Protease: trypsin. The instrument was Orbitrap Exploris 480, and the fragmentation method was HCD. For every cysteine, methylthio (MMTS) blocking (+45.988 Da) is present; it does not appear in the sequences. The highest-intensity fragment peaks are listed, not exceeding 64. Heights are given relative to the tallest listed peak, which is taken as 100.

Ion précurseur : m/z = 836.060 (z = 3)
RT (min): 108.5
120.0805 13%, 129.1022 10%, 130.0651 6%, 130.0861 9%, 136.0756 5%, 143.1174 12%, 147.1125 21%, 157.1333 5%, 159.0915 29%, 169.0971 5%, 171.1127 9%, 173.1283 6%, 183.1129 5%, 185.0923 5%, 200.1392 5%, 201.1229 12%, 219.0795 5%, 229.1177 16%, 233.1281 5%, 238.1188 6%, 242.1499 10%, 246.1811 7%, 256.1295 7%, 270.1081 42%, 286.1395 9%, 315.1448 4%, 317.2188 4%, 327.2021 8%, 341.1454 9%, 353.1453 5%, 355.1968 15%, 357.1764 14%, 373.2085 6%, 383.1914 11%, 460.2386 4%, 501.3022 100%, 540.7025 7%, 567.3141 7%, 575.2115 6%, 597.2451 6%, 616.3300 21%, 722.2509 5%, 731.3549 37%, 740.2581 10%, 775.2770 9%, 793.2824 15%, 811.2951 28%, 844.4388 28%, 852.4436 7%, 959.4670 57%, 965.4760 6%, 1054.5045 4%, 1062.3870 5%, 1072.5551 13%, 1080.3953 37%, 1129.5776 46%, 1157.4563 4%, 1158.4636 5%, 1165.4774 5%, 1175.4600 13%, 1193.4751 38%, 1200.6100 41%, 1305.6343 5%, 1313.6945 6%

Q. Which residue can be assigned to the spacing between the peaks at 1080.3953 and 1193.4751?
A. Between the peaks lies a gap of 113.0798, matching leucine or isoleucine (L/I), for which the residue mass is 113.0841.

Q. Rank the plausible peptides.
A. MSEGSTM(+15.99)APGDLIAGLDLDDPSAVK
Certainty: fairly high, 95%
Runners-up: M(+15.99)SEGSTMAPGDLIAGLDLDDPSAVK (very low, 5%)
Localization is not certain.

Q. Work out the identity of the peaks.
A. 129.1022 -> y1-H2O+; 130.0861 -> y1-NH3+; 143.1174 -> internal-GL-CO; 147.1125 -> y1+; 169.0971 -> internal-AP; 171.1127 -> internal-GL; 185.0923 -> internal-PS; 201.1229 -> internal-DL-CO; 219.0795 -> b2+; 229.1177 -> internal-DL; 238.1188 -> internal-PSA-H2O; 242.1499 -> y5-H2O++; 246.1811 -> y2+; 256.1295 -> internal-PSA; 270.1081 -> internal-PGD; 286.1395 -> internal-GDL; 317.2188 -> y3+; 341.1454 -> internal-APGD; 355.1968 -> internal-PSAV; 357.1764 -> y7-H2O++; 383.1914 -> internal-PGDL; 501.3022 -> y5+; 567.3141 -> internal-PGDLIA; 575.2115 -> b6-H2O+; 616.3300 -> y6+; 722.2509 -> b7-H2O+; 731.3549 -> y7+; 740.2581 -> b7+; 793.2824 -> b8-H2O+; 811.2951 -> b8+; 844.4388 -> y8+; 959.4670 -> y9+; 1062.3870 -> b11-H2O+; 1072.5551 -> y10+; 1080.3953 -> b11+; 1129.5776 -> y11+; 1165.4774 -> a12+; 1175.4600 -> b12-H2O+; 1193.4751 -> b12+; 1200.6100 -> y12+; 1313.6945 -> y13+

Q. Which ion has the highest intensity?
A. The peak at m/z 501.3022 comes from y5+, that is, the last 5 residues (PSAVK), charge 1+.

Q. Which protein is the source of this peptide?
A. Uncharacterized protein (AXG93_399s1250, A0A176WL04), residues 725 to 749.

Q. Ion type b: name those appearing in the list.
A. b2, b7, b8, b11 and b12.